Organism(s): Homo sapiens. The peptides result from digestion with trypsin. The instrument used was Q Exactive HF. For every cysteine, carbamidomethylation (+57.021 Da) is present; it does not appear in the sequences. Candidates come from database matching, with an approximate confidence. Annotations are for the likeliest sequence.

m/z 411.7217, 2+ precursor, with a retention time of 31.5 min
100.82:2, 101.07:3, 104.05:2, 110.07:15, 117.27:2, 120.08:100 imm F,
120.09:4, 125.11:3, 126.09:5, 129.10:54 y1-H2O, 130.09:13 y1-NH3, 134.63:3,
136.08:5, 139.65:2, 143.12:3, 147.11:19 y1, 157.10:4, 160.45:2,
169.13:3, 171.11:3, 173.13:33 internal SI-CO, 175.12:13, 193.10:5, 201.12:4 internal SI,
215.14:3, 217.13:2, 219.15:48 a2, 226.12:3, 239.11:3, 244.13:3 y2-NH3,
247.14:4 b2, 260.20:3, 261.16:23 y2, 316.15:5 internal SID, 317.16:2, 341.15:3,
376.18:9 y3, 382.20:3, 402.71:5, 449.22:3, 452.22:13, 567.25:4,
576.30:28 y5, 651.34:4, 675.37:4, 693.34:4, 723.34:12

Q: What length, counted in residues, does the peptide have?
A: 7 residues long.

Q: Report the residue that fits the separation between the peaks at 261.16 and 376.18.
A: Gap: 115.02 | Match: aspartate (D) | Residue mass: 115.03

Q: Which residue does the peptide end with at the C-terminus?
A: It is lysine (K).

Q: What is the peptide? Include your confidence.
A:
1. FVSIDNK	0.98

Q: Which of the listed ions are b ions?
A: b2.

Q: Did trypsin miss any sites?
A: It has none.

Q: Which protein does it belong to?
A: Renalase (RNLS, Q5VYX0), residues 223 to 229.

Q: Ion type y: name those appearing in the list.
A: y1, y2, y3 and y5.